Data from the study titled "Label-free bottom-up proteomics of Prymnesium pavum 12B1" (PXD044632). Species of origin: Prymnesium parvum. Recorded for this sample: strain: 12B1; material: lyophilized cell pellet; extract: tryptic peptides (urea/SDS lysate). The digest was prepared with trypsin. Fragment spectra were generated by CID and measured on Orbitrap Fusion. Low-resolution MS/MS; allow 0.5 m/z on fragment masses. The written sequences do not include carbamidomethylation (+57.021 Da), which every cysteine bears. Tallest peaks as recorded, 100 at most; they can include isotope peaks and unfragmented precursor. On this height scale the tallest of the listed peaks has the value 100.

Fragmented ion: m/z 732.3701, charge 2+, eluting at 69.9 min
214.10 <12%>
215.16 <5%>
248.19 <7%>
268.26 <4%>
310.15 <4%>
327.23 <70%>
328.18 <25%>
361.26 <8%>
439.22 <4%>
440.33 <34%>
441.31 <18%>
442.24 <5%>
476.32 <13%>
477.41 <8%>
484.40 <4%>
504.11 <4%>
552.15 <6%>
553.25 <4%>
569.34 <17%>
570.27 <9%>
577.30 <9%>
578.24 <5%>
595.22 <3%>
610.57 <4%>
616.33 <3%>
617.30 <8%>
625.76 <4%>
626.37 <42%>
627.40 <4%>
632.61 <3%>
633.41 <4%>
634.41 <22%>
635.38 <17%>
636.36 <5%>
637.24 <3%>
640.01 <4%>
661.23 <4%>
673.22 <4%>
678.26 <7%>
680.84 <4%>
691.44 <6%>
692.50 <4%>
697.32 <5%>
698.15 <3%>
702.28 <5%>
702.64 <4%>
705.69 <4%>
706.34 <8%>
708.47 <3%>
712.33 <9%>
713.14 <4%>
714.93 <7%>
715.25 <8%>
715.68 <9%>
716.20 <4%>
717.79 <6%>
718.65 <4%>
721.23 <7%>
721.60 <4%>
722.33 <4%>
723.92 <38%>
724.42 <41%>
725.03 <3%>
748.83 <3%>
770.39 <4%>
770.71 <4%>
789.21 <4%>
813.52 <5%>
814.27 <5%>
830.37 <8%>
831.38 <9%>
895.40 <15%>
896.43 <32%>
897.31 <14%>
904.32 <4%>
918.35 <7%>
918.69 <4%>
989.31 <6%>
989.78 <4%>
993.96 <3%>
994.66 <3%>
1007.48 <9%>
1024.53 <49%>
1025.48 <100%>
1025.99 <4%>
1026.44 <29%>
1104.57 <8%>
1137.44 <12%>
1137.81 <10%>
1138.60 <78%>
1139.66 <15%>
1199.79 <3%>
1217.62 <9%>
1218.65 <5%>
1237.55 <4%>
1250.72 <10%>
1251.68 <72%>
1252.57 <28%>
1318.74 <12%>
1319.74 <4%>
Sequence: NVLIECTGTDLTK
Posterior probability: 99%
Modified residues: only the fixed ones; Elemental formula: C61H106N16O23S; Share of listed intensity explained: 26%; Bonds covered: 9 of 12; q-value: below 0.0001; Measured neutral mass: 1462.726 Da; Residues whose order the peaks leave open: N1-V2, C6-T7, T12-K13
Fragment ions: 248.19 [y2], 361.26 [y3], 476.32 [y4], 577.30 [y5], 634.41 [y6], 895.40 [y8], 1024.53 [y9], 1137.44 [y10], 1250.72 [y11], 214.10 [b2], 327.23 [b3], 440.33 [b4], 569.34 [b5], 830.37 [b7], 616.33 [y6-H2O], 1007.48 [y9-NH3], 310.15 [b3-NH3], 712.33 [b6-NH3], 713.14 [b6-NH3 M+1]